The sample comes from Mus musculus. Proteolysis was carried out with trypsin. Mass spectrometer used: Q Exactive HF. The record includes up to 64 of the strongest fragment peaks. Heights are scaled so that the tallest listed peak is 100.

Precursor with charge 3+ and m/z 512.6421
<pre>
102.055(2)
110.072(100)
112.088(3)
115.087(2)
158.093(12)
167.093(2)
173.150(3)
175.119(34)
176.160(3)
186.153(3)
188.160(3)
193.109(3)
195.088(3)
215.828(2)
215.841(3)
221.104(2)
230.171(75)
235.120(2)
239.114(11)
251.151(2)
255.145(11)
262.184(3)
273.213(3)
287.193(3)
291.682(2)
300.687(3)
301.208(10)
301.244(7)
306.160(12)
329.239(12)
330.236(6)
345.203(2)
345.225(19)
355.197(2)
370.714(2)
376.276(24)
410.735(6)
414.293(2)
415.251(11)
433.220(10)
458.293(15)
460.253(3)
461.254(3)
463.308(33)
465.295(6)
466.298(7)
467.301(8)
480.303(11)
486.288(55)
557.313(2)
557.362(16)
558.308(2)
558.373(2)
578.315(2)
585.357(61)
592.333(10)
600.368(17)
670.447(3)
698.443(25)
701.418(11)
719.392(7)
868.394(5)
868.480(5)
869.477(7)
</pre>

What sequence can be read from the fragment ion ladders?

The neutral mass calculated from the precursor m/z 512.6421 and charge 3+ is 1534.904 Da.

y ions read from the C-terminal end; the starting point is water plus a proton (19.018):
y1 376.276: +357.258 = K(+229.16)
y2 463.308: +87.032 = S
y3 600.368: +137.060 = H
y4 701.418: +101.050 = T
MH+ minus the last y ion: 834.49 = a gap (residues unknown)

b series from the N-terminal end, starting value H+ (1.007):
b1 287.193: +286.186 = G with the terminal +229.16
b ion 415.251: +128.058 = possibly Q, or A + G
b ion 486.288: +71.037 = A
b ion 585.357: +99.069 = V
b ion 698.443: +113.086 = L/I

Given the precursor mass, the b ion at 698.443 and the y ion at 701.418 break bonds that are 137.06 apart: H

Together the steps give (+229.16)-G[128.058 Da]AVLHTHSK(+229.16), with each open stretch written as its mass. Mass does not tell L from I, so L stands for either.

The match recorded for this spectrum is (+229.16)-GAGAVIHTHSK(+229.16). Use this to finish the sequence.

AG accounts for the 128.058 gap (calc. 128.059).
Calculated mass 1534.899 Da; observed 1534.904 Da.

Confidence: 0.99
Peak assignments: 110.07 is immonium H | 230.17 is tag ion | 585.36 is b5 | 486.29 is b4 | 463.31 is y2 | 698.44 is b6 | 376.28 is y1 | 600.37 is y3 | 557.36 is a5 | 458.29 is a4 | 701.42 is y4 | 239.11 is internal HT | 415.25 is b3 | 410.74 is y5-H2O 2+ | 330.24 is a2 | 670.45 is a6 | 300.69 is y3 2+ | 287.19 is b1 | 221.10 is internal HT-H2O | 251.15 is internal IH | 291.68 is y3-H2O 2+